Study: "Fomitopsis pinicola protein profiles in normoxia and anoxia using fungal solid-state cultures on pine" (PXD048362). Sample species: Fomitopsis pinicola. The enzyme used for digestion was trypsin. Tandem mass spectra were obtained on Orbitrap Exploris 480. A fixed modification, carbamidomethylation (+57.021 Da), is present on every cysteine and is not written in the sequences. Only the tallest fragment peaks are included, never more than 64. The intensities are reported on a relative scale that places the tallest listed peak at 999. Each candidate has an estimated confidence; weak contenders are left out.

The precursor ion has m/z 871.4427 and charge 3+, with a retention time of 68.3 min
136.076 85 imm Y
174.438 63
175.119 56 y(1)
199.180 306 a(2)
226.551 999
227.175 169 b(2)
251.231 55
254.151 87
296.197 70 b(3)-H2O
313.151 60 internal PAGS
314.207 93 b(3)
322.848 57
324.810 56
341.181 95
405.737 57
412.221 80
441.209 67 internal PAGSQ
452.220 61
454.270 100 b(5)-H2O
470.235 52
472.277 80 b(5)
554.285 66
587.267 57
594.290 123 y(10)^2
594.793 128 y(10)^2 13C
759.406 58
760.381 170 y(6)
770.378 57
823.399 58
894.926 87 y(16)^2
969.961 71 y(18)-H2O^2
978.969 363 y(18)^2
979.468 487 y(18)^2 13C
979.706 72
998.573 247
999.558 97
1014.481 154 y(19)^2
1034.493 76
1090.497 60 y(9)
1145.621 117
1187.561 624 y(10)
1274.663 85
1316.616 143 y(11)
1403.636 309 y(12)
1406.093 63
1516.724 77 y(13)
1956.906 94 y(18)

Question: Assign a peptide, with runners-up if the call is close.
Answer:
1. LLSASLAPAGSQISEPGSWGHEYVR - 99%

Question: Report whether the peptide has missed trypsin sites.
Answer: It has none.

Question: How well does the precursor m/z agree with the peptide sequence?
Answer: Error in ppm: +1.2 (calculated m/z 871.4416).

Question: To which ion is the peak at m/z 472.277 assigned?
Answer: The signal at m/z 472.277 corresponds to b(5), namely the first 5 residues (LLSAS), charge 1+.